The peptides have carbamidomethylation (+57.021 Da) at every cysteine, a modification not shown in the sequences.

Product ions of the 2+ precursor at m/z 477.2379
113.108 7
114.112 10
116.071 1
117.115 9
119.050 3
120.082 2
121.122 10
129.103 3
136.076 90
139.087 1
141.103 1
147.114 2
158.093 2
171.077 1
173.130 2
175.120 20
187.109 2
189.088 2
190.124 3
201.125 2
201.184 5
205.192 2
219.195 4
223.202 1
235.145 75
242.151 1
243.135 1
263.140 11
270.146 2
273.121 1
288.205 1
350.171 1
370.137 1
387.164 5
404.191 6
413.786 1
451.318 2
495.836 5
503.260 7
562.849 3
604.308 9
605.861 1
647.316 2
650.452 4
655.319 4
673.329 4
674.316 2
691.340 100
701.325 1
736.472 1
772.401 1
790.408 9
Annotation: 175.120 (y1 +R), 404.191 (y3 +ND), 503.260 (y4 +V), 604.308 (y5 +T), 691.340 (y6 +S), 790.408 (y7 +V), 263.140 (b2 +YV), 350.171 (b3 +S), 158.093 (y1-NH3), 273.121 (y2-NH3), 387.164 (y3-NH3), 673.329 (y6-H2O), 674.316 (y6-NH3), 772.401 (y7-H2O), 235.145 (a2), 171.077 (int ST-H2O), 173.130 (int TV-CO), 187.109 (int VS), 189.088 (int ST), 201.125 (int TV), 136.076 (imm Y)
Sequences that fit:
- YVSTVNDR	almost certain, 99%
Modified residues: none | Calculated mass: 952.4614 Da | Share of listed intensity explained: 79% | Bond coverage: 6 of 7 | Taxon: Homo sapiens | Observed mass: 952.461 Da | Order not fixed by the main ion series: N6-D7

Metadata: Derived from Homo sapiens. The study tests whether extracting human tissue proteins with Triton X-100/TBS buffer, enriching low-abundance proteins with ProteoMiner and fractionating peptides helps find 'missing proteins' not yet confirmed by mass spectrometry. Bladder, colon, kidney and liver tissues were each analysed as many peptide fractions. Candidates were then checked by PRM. Ion dissociation was performed by HCD.